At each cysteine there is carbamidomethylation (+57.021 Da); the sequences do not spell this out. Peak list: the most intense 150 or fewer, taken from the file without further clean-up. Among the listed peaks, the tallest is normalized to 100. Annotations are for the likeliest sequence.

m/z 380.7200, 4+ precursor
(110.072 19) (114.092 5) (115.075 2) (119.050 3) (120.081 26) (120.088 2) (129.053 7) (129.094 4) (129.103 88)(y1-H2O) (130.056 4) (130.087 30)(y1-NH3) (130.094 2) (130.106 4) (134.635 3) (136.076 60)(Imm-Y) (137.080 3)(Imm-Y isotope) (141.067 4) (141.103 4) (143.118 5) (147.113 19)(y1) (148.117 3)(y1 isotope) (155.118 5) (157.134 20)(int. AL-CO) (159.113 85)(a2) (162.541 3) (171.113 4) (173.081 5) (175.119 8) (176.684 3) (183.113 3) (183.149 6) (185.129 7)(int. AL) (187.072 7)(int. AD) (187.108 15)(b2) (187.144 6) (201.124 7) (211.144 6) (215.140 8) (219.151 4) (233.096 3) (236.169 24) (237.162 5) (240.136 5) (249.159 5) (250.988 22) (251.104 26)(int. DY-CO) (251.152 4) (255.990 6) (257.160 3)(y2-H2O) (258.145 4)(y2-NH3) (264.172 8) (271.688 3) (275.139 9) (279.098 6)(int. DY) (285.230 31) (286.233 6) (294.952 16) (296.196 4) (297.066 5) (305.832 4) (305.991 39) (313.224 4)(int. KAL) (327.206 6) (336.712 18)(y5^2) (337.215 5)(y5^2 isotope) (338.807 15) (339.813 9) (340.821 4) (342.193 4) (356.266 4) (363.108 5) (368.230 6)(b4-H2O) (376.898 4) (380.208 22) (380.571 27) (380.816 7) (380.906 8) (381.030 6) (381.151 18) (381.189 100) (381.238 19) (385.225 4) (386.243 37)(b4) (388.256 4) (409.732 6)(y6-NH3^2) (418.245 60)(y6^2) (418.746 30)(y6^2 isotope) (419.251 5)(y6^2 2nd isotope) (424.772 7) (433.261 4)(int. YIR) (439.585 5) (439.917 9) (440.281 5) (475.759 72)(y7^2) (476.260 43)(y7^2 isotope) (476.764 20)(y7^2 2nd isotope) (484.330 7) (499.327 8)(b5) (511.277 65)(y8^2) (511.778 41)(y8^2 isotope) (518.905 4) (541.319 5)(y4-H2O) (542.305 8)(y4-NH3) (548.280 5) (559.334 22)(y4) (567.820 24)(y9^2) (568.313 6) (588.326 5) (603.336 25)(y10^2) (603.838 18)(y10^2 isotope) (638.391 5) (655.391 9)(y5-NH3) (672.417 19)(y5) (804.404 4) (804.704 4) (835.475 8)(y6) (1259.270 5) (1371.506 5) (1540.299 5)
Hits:
* SVKALADYIRQQK, probability 0.90
Modifications: none
Calculated mass: 1518.8518 Da
Precursor mass error: -0.6 ppm
Intensity explained: 57%
Cleavages seen: 9 of 12
Protein's organism: Homo sapiens
Neutral mass: 1518.851 Da
Residues whose order the peaks leave open: S1-V2, R10-Q12

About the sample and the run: The sample derives from Homo sapiens. The peptides come from proteins digested with trypsin. Fragmentation | HCD.